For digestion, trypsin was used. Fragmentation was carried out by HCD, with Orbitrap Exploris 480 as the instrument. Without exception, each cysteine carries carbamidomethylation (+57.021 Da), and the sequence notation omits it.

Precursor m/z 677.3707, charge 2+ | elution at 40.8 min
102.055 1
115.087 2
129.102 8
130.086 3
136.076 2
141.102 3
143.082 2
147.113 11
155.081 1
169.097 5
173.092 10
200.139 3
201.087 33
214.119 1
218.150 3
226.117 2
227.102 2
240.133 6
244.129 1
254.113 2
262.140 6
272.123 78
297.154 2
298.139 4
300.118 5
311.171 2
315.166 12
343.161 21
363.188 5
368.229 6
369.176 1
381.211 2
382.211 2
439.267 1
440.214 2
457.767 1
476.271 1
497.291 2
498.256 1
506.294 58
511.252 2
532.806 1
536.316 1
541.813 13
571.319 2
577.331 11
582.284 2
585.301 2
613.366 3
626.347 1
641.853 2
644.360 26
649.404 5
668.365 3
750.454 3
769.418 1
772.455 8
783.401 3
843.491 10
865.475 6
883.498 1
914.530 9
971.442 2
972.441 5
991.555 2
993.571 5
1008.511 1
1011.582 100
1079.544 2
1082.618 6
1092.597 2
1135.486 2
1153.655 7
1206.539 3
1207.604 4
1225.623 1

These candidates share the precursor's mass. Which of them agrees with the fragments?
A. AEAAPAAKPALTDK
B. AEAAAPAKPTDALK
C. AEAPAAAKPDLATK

Answer: A
b and y ion matches: 24 for A, 16 for B and 17 for C.

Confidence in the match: 0.99
Assignments:
- 147.11: y1
- 262.14: y2
- 363.19: y3
- 476.27: y4
- 644.36: y6
- 772.46: y7
- 843.49: y8
- 914.53: y9
- 457.77: y9++
- 1011.58: y10
- 506.29: y10++
- 1082.62: y11
- 541.81: y11++
- 1153.66: y12
- 577.33: y12++
- 641.85: y13++
- 201.09: b2
- 272.12: b3
- 343.16: b4
- 440.21: b5
- 511.25: b6
- 582.28: b7
- 991.56: b11
- 1092.60: b12
- 129.10: y1-H2O
- 130.09: y1-NH3
- 626.35: y6-H2O
- 993.57: y10-H2O
- 497.29: y10-H2O++
- 532.81: y11-H2O++
- 254.11: b3-H2O
- 173.09: a2
- 244.13: a3
- 315.17: a4
- 668.37: parent-H2O++
- 115.09: internal AA-CO
- 141.10: internal AP-CO
- 143.08: internal AA
- 169.10: internal AP
- 200.14: internal AK
- 240.13: internal AAP
- 311.17: internal AAPA
- 368.23: internal PAAK
- 369.18: internal EAAP
- 498.26: internal PALTD
- 536.32: internal PAAKPA
- 102.06: immonium E